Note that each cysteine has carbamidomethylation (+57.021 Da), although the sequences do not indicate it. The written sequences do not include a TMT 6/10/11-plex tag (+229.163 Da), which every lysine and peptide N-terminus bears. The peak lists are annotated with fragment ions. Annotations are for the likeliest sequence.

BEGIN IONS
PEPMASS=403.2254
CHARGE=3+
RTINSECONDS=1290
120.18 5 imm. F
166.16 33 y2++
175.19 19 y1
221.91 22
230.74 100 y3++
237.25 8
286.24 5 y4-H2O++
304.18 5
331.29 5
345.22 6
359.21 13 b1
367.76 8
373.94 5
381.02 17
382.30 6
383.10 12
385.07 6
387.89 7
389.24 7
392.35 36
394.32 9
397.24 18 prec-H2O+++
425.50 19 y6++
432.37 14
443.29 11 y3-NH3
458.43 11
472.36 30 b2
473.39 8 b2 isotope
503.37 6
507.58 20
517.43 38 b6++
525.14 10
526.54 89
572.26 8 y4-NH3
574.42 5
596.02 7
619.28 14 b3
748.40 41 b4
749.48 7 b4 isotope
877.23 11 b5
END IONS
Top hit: ELFEERR
Conf.: firm, 98%
Elemental formula: C50[13C]4H87N14[15N]O16 | Mass error: -1.3 ppm | Bond coverage: 6 of 6 | Protein match: Pinin (PNN, Q9H307) | Organism: Homo sapiens

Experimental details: Sample: Homo sapiens. The sample: run type: fraction series; material: hiPSC-derived pancreatic endocrine cells and adult pancreatic islets (mixed in TMT pool); extract: basic pH reversed-phase peptide fraction. Digestion of the proteins employed trypsin. The instrument in this experiment was Orbitrap Fusion; ions were fragmented by CID. Fragment masses are of low resolution, good to about 0.5 m/z.